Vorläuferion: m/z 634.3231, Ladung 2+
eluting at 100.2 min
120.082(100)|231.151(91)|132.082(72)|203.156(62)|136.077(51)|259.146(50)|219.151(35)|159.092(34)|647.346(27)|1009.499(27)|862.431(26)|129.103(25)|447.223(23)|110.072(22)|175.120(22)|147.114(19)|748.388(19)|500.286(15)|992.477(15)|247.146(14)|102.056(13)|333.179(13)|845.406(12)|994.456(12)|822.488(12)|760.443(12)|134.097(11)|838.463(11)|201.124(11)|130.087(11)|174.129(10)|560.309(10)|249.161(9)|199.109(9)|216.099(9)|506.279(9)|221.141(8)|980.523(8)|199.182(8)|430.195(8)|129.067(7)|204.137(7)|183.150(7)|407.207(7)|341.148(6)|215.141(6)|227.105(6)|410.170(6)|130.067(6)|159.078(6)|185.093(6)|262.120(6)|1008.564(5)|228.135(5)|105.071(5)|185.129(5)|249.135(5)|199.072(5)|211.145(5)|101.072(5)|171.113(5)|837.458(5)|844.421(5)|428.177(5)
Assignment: ASEGYLFPLDR
Probability: 0.99
Bonds covered: 6 of 10; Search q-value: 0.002; From protein: FACT complex subunit POB3 (POB3, Q5ALL8); Protein positions: 370-380; Taxon: Candida albicans; Neutral mass: 1266.632 Da; Stretches of unproven order: A1-S2, G4-Y5, P8-D10
Labelled peaks: 102.056 (immonium E), 120.082 (immonium F), 136.077 (immonium Y), 159.078 (b2+), 175.120 (y1+), 500.286 (y4+), 647.346 (y5+), 760.443 (y6+), 980.523 (y8+)

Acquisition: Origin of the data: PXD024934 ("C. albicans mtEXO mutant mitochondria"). Sample from Candida albicans. Recorded for this sample: material: isolated mitochondria; extract: FASP trypsin digest. Digestion was done with trypsin. Mass spectrometer: LTQ Orbitrap Elite. Fragmentation method: HCD.